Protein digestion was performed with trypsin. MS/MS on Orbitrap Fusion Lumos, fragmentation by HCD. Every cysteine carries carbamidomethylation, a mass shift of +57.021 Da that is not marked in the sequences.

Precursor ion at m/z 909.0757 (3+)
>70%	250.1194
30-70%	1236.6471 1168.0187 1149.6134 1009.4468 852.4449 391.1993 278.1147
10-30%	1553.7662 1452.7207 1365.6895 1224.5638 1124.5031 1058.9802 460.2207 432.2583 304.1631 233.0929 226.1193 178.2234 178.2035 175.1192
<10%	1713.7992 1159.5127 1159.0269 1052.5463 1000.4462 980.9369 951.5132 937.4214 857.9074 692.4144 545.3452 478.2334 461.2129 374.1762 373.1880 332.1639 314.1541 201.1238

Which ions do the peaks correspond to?
175.12 is y(1) | 304.16 is y(2) | 432.26 is y(3) | 545.35 is y(4) | 692.41 is y(5) | 852.44 is y(6) | 951.51 is y(7) | 1149.61 is y(9) | 1236.65 is y(10) | 1365.69 is y(11) | 1452.72 is y(12) | 1553.77 is y(13) | 1713.80 is y(14) | 937.42 is y(15)²⁺ | 980.94 is y(16)²⁺ | 1009.45 is y(17)²⁺ | 1058.98 is y(18)²⁺ | 1124.50 is y(19)²⁺ | 1168.02 is y(20)²⁺ | 1224.56 is y(21)²⁺ | 278.11 is b(2) | 391.20 is b(3) | 478.23 is b(4) | 1000.45 is y(17)-H2O²⁺ | 1159.51 is y(20)-NH3²⁺ | 373.19 is b(3)-H2O | 374.18 is b(3)-NH3 | 460.22 is b(4)-H2O | 250.12 is a(2) | 201.12 is int(LS) | 314.15 is int(LSM-H2O) | 332.16 is int(LSM)

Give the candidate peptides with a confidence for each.
NYLSMVGSCCTSESPTVCFLKER (confidence 99%)